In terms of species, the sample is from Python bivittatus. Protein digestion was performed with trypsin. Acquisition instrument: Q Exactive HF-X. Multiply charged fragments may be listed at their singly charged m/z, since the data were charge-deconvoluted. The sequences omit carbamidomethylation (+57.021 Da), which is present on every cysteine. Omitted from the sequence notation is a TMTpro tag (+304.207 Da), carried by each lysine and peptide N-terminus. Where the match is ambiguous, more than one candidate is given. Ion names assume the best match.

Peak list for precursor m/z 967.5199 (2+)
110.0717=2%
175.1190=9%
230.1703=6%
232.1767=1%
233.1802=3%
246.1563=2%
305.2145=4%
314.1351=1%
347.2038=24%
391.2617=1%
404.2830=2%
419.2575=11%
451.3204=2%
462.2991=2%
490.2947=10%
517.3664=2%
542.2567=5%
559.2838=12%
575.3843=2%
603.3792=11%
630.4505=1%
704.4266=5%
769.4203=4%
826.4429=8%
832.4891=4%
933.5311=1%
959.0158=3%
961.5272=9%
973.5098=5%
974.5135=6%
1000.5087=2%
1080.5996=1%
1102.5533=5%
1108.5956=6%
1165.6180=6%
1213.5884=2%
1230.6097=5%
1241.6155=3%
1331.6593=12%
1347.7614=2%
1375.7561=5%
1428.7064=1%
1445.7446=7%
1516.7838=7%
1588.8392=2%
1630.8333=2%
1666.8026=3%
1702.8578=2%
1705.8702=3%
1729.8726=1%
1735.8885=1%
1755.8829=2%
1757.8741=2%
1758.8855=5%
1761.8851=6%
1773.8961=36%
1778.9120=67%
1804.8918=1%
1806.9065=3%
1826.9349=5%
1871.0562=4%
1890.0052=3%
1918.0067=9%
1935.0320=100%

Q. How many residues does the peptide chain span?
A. Peptide length = 15 residues.

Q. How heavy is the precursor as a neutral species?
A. The m/z less the proton mass (1.00728), all multiplied by 2, is 1933.025 Da.

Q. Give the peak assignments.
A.
* 175.12 = y1
* 246.16 = y2
* 347.20 = y3
* 559.28 = y5
* 769.42 = y7
* 826.44 = y8
* 973.51 = y9
* 1102.55 = y10
* 1230.61 = y11
* 1331.66 = y12
* 419.26 = b1
* 490.29 = b2
* 603.38 = b3
* 704.43 = b4
* 832.49 = b5
* 961.53 = b6
* 1108.60 = b7
* 1165.62 = b8
* 1375.76 = b10
* 542.26 = y5-17
* 1213.59 = y11-17
* 391.26 = a1
* 462.30 = a2
* 575.38 = a3
* 933.53 = a6
* 1080.60 = a7
* 1347.76 = a10
* 314.14 = int. PDT
* 305.21 = whole tag

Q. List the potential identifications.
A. NALTQEFGPIPDTAR
Estimated probability: 99%

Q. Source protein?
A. Aconitate hydratase, mitochondrial (ACO2, A0A9F2KV47), residues 636 to 650.